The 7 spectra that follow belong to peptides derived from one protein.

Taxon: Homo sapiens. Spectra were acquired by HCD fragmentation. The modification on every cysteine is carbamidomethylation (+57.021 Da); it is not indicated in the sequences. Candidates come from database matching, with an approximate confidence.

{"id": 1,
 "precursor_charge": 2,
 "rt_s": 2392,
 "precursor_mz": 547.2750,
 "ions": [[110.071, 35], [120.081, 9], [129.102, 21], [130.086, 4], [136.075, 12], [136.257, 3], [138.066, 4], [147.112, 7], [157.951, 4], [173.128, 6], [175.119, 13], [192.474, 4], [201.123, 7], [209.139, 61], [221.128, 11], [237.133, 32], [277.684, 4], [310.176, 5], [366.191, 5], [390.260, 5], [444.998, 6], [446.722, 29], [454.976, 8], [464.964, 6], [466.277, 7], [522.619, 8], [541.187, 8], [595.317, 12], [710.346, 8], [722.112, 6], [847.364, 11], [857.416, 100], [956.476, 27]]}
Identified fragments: 110.071 is H immonium, 120.081 is F immonium, 136.075 is Y immonium, 175.119 is y1, 209.139 is a2, 237.133 is b2, 366.191 is b3-H2O, 466.277 is y3, 595.317 is y4, 710.346 is y5, 857.416 is y6, 956.476 is y7
Proposed peptide: HVFDEYKR
Confidence: near certain, 99%
Next best: none in contention

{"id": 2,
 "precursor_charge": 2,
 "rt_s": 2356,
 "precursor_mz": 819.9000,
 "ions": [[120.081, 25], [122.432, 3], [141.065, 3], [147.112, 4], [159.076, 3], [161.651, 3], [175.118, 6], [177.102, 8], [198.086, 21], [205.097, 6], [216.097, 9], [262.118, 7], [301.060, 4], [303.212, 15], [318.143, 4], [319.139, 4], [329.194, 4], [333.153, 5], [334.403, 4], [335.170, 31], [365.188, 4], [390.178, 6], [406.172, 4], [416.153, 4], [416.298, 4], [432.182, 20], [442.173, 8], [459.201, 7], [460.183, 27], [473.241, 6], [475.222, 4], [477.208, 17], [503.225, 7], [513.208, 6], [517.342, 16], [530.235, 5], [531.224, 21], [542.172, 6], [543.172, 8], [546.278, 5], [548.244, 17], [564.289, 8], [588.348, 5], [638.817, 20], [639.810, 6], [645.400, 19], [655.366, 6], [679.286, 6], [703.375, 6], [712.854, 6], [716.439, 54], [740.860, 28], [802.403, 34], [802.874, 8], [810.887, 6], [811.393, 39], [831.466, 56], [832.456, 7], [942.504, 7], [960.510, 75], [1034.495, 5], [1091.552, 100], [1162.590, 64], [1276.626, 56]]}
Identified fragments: 120.081 is F immonium, 141.065 is b2-H2O, 147.112 is y1, 159.076 is b2, 177.102 is internal GF-CO, 198.086 is b3-H2O, 205.097 is internal GF, 216.097 is b3, 262.118 is internal FN, 303.212 is y2, 319.139 is internal GFN, 333.153 is internal FNA, 390.178 is internal GFNA, 406.172 is internal SGFN, 416.298 is y3, 459.201 is b5-H2O, 460.183 is b5-NH3, 477.208 is b5, 517.342 is y4, 530.235 is b6-H2O, 531.224 is b6-NH3, 546.278 is y9 2+, 548.244 is b6, 638.817 is y11 2+, 645.400 is y5, 679.286 is b7, 716.439 is y6, 740.860 is y13 2+, 810.887 is prec-H2O 2+, 811.393 is prec-NH3 2+, 831.466 is y7, 942.504 is y8-H2O, 960.510 is y8, 1091.552 is y9, 1162.590 is y10, 1276.626 is y11
Proposed peptide: ASGFNAMEDAQTLRK
Confidence: near certain, 99%
Next best: none in contention

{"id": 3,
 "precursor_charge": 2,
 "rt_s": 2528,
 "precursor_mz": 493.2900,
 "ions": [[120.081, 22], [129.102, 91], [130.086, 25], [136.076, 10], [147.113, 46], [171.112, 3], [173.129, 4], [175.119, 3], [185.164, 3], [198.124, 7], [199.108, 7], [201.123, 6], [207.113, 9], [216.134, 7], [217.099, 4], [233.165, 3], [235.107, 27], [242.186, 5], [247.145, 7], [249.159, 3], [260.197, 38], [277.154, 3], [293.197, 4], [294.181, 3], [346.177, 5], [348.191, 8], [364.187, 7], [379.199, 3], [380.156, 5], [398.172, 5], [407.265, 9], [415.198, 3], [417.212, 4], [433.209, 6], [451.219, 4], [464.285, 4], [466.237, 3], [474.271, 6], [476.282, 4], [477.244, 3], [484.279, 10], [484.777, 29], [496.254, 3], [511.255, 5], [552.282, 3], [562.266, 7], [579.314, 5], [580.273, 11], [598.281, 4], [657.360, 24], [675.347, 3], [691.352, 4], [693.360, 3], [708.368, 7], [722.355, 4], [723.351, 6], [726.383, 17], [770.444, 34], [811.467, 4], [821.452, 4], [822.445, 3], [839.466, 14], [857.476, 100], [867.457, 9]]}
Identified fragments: 120.081 is F immonium, 129.102 is y1-H2O, 130.086 is y1-NH3, 136.076 is Y immonium, 147.113 is y1, 173.129 is internal SL-CO, 198.124 is b2-H2O, 199.108 is b2-NH3, 201.123 is internal SL, 207.113 is internal SF-CO, 216.134 is b2, 217.099 is internal SF-H2O, 235.107 is internal SF, 242.186 is y2-H2O, 249.159 is internal LY-CO, 260.197 is y2, 277.154 is internal LY, 346.177 is internal SLY-H2O, 348.191 is internal SFI, 364.187 is internal SLY, 398.172 is internal YSF, 407.265 is y3, 451.219 is internal SLYS, 474.271 is b4-H2O, 476.282 is y4-H2O, 484.279 is prec-H2O 2+, 484.777 is prec-NH3 2+, 511.255 is internal LYSF, 579.314 is b5, 657.360 is y5, 708.368 is b6-H2O, 726.383 is b6, 770.444 is y6, 811.467 is a7, 821.452 is b7-H2O, 822.445 is b7-NH3, 839.466 is b7, 857.476 is y7
Proposed peptide: KSLYSFIK
Confidence: near certain, 99%
Next best: none in contention

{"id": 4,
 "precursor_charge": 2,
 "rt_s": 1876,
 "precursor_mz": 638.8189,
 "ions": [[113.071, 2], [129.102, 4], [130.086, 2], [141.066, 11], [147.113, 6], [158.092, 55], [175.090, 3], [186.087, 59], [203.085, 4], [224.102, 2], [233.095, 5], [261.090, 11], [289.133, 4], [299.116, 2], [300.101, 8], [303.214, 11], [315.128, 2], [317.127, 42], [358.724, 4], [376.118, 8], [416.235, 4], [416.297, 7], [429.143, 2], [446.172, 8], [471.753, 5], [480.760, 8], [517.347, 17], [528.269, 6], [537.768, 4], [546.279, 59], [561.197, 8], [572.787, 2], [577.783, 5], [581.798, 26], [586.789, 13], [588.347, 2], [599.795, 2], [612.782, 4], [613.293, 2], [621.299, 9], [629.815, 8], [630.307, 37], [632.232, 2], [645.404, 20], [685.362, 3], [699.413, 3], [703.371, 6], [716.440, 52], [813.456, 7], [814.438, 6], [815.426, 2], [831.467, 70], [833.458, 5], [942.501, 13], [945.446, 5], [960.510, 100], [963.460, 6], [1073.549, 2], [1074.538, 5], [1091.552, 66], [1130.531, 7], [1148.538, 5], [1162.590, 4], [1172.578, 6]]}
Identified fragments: 129.102 is y1-H2O, 130.086 is y1-NH3, 147.113 is y1, 158.092 is a2, 175.090 is internal AM-CO, 186.087 is b2, 203.085 is internal AM, 233.095 is internal ME-CO, 261.090 is internal ME, 289.133 is a3, 299.116 is b3-H2O, 300.101 is b3-NH3, 303.214 is y2, 315.128 is internal DAQ, 317.127 is b3, 358.724 is y6 2+, 376.118 is internal MED, 416.235 is y7 2+, 416.297 is y3, 429.143 is b4-NH3, 446.172 is b4, 471.753 is y8-H2O 2+, 480.760 is y8 2+, 517.347 is y4, 537.768 is y9-NH3 2+, 546.279 is y9 2+, 561.197 is b5, 572.787 is y10-H2O 2+, 581.798 is y10 2+, 629.815 is prec-H2O 2+, 630.307 is prec-NH3 2+, 632.232 is b6, 645.404 is y5, 699.413 is y6-NH3, 716.440 is y6, 813.456 is y7-H2O, 814.438 is y7-NH3, 831.467 is y7, 942.501 is y8-H2O, 960.510 is y8, 1073.549 is y9-H2O, 1091.552 is y9, 1130.531 is b10, 1162.590 is y10
Proposed peptide: NAMEDAQTLRK
Confidence: near certain, 99%
Next best: none in contention

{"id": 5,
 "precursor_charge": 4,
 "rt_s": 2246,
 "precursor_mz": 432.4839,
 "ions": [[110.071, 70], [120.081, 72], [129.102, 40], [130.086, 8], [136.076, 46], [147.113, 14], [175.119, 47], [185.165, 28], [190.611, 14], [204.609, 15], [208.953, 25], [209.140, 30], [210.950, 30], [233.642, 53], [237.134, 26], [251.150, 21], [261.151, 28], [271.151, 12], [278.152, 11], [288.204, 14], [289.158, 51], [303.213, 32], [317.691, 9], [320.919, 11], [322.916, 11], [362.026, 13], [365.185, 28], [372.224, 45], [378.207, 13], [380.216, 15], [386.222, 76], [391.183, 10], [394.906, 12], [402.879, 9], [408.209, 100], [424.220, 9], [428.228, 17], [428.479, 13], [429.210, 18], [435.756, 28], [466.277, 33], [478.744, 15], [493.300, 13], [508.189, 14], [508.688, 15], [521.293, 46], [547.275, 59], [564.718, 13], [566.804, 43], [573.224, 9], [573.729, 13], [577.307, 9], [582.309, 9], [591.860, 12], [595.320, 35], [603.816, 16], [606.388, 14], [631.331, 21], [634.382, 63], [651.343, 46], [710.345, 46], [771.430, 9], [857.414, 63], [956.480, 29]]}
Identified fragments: 110.071 is H immonium, 120.081 is F immonium, 136.076 is Y immonium, 175.119 is y1, 204.609 is b3 2+, 209.140 is internal HV-CO, 233.642 is y3 2+, 237.134 is internal HV, 251.150 is internal HL, 261.151 is b4 2+, 271.151 is b2, 289.158 is y4-H2O 2+, 303.213 is y2, 317.691 is b5 2+, 365.185 is y8 3+, 378.207 is b9 3+, 380.216 is a3, 386.222 is b6 2+, 391.183 is b3-NH3, 402.879 is y9 3+, 408.209 is b3, 428.228 is prec-NH3 4+, 428.479 is prec-NH3 4+ isotope, 429.210 is y6 2+, 435.756 is b7 2+, 466.277 is y3, 478.744 is y7 2+, 493.300 is a4, 521.293 is b4, 547.275 is y8 2+, 566.804 is b9 2+, 577.307 is y4-H2O, 595.320 is y4, 603.816 is y9 2+, 634.382 is b5, 710.345 is y5, 771.430 is b6, 857.414 is y6, 956.480 is y7
Proposed peptide: RNHLLHVFDEYKR
Confidence: near certain, 99%
Next best: none in contention

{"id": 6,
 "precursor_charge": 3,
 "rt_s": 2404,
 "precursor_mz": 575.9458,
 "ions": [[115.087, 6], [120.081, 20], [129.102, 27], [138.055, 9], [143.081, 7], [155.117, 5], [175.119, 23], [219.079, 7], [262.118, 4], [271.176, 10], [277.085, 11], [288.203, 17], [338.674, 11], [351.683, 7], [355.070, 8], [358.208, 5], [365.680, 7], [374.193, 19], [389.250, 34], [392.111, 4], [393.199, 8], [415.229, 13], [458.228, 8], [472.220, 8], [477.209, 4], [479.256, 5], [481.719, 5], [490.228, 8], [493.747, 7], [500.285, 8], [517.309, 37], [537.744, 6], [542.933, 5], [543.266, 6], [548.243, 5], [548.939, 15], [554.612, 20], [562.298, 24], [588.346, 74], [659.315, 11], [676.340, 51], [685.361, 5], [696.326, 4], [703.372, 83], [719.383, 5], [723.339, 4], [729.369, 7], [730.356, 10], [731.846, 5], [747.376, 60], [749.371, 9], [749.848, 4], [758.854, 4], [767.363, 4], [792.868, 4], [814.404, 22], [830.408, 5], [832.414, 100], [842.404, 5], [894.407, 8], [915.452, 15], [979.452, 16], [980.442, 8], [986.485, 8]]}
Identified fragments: 115.087 is internal AA-CO, 120.081 is F immonium, 143.081 is internal AA, 175.119 is y1, 219.079 is internal AM(ox), 262.118 is internal FN, 271.176 is b3, 277.085 is internal M(ox)E, 288.203 is y2, 338.674 is b7 2+, 358.208 is b4, 365.680 is b8-NH3 2+, 374.193 is b8 2+, 389.250 is y3, 392.111 is internal M(ox)ED, 415.229 is b5, 458.228 is y8-CH4SO 2+, 481.719 is y8-NH3 2+, 490.228 is y8 2+, 500.285 is y4-NH3, 517.309 is y4, 554.612 is prec-CH4SO 3+, 562.298 is b6, 588.346 is y5, 659.315 is b7-NH3, 676.340 is b7, 685.361 is y6-H2O, 703.372 is y6, 719.383 is a8, 729.369 is b8-H2O, 730.356 is b8-NH3, 747.376 is b8, 814.404 is y7-H2O, 832.414 is y7, 894.407 is b9, 915.452 is y8-CH4SO, 979.452 is y8, 986.485 is y9-CH4SO
Proposed peptide: KAASGFNAM(ox)EDAQTLR
Confidence: near certain, 99%
Next best: none in contention

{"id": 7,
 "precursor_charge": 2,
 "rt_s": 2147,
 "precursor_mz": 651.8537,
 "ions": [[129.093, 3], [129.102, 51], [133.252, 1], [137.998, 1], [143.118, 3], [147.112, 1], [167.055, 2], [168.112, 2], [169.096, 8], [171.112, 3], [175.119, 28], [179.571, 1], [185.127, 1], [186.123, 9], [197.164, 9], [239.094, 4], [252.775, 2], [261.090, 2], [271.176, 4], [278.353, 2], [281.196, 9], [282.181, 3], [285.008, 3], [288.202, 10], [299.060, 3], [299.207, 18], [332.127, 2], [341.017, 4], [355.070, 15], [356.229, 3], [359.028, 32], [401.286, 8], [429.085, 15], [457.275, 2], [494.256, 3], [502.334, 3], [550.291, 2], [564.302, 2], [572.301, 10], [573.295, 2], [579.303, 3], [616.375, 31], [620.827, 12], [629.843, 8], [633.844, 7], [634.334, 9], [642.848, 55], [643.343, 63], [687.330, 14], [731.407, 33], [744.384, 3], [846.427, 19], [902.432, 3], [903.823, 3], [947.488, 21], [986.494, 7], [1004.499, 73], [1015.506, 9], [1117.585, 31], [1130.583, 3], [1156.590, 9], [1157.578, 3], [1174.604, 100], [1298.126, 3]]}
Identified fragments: 143.118 is internal GL-CO, 168.112 is b2-H2O, 169.096 is b2-NH3, 171.112 is internal GL, 175.119 is y1, 186.123 is b2, 271.176 is y2-NH3, 281.196 is b3-H2O, 282.181 is b3-NH3, 288.202 is y2, 299.207 is b3, 356.229 is b4, 401.286 is y3, 457.275 is b5, 502.334 is y4, 550.291 is y10-H2O 2+, 572.301 is b6, 616.375 is y5, 642.848 is prec-H2O 2+, 643.343 is prec-NH3 2+, 687.330 is b7, 731.407 is y6, 846.427 is y7, 986.494 is y9-H2O, 1004.499 is y9, 1015.506 is b10, 1117.585 is y10, 1156.590 is y11-H2O, 1157.578 is y11-NH3, 1174.604 is y11
Proposed peptide: KGLGTDDNTLIR
Confidence: near certain, 99%
Next best: none in contention

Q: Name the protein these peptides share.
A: Annexin A4 (ANXA4, P09525).

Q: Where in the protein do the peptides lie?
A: KAASGFNAMEDAQTLR (9-24), ASGFNAMEDAQTLRK (11-25), NAMEDAQTLRK (15-25), RNHLLHVFDEYKR (202-214), HVFDEYKR (207-214), KGLGTDDNTLIR (259-270), KSLYSFIK (293-300).

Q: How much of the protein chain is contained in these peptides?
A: The peptides cover 50 of the 319 residues, i.e. 16%.